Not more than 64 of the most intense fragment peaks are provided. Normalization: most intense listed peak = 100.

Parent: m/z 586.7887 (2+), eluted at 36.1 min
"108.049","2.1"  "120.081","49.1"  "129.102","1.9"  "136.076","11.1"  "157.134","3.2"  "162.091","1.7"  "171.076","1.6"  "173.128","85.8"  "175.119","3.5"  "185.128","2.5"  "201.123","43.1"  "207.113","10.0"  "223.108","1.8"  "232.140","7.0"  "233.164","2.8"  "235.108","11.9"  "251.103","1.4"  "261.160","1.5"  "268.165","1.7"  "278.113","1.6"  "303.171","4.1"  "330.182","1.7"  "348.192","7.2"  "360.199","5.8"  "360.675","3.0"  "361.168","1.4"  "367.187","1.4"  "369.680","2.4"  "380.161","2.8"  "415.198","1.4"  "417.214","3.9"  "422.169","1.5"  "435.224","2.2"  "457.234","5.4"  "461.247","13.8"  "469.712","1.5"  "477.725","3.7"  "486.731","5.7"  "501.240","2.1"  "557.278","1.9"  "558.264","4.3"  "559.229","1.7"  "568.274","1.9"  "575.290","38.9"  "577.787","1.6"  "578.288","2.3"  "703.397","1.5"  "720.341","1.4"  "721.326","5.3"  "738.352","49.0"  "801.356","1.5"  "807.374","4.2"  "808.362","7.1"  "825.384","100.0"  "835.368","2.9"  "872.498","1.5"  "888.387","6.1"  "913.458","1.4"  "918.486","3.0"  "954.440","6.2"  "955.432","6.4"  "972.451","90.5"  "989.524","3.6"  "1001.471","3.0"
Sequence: SLFSYNTQGR
How sure: very high
Other contenders: none in contention
Molecular formula: C51H77N15O17
Monoisotopic mass: 1171.5622 Da
Mass error: +0.6 ppm
Backbone bonds with an ion: 8 of 9
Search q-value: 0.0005
Measured neutral mass: 1171.563 Da
Peptide ends: one end was not made by the enzyme
Peak annotations:
175.119 → y1
232.140 → y2
360.199 → y3
461.247 → y4
575.290 → y5
738.352 → y6
369.680 → y6(2+)
825.384 → y7
972.451 → y8
486.731 → y8(2+)
201.123 → b2
348.192 → b3
435.224 → b4
557.278 → y5-H2O
558.264 → y5-NH3
720.341 → y6-H2O
721.326 → y6-NH3
360.675 → y6-H2O(2+)
361.168 → y6-NH3(2+)
807.374 → y7-H2O
808.362 → y7-NH3
954.440 → y8-H2O
955.432 → y8-NH3
477.725 → y8-H2O(2+)
330.182 → b3-H2O
417.214 → b4-H2O
173.128 → a2
577.787 → prec-H2O(2+)
207.113 → internal FS-CO
223.108 → internal SY-CO
233.164 → internal LF-CO
235.108 → internal FS
251.103 → internal SY
261.160 → internal LF
278.113 → internal YN
120.081 → imm(F)
136.076 → imm(Y)
578.288 → prec-H2O(2+) iso1

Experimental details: Organism(s): Homo sapiens. Proteins were subjected to digestion with trypsin. Instrument: Orbitrap Fusion Lumos (fragmentation by HCD).